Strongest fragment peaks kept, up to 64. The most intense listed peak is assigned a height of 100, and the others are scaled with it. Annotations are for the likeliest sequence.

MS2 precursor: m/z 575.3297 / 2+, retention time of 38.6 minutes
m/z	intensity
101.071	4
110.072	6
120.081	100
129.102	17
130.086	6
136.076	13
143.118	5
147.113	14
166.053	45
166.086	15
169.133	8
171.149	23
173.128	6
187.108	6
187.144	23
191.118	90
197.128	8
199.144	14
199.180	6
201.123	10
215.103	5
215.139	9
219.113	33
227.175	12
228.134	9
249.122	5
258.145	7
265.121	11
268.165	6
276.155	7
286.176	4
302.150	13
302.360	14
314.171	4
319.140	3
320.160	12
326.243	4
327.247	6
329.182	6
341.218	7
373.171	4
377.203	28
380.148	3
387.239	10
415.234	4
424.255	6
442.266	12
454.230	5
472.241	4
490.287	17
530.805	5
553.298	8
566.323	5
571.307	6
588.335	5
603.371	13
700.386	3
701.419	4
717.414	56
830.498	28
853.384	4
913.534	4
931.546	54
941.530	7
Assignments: {"147.113": "y1", "276.155": "y2", "377.203": "y3", "490.287": "y4", "603.371": "y5", "717.414": "y6", "830.498": "y7", "931.546": "y8", "219.113": "b2", "320.160": "b3", "129.102": "y1-H2O", "130.086": "y1-NH3", "258.145": "y2-H2O", "700.386": "y6-NH3", "913.534": "y8-H2O", "530.805": "y9-H2O 2+", "302.150": "b3-H2O", "415.234": "b4-H2O", "191.118": "a2", "566.323": "parent-H2O 2+", "187.144": "internal-TI-CO", "197.128": "internal-TI-H2O", "199.180": "internal-LL-CO", "215.139": "internal-TI", "227.175": "internal-LL", "228.134": "internal-IN", "249.122": "internal-FT", "329.182": "internal-TIN", "341.218": "internal-INL", "442.266": "internal-TINL", "120.081": "imm F"}
Best candidate: AFTINLLTEK
Certainty: near certain
Modifications: none
Monoisotopic mass: 1148.6441 Da
Share of listed intensity explained: 69%
Bonds covered: 8 of 9
From protein: Putative conjugative transfer protein TraK (lpg2090, Q5ZTS1)
Residues: 92-101
Organism: Legionella pneumophila
Neutral mass: 1148.645 Da
Residues the ladder does not order: A1-F2

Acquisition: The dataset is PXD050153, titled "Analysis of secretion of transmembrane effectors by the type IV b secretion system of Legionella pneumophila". The specimen is from Legionella pneumophila. Peptides were produced with trypsin as the protease. Fragmentation: HCD; instrument: Q Exactive.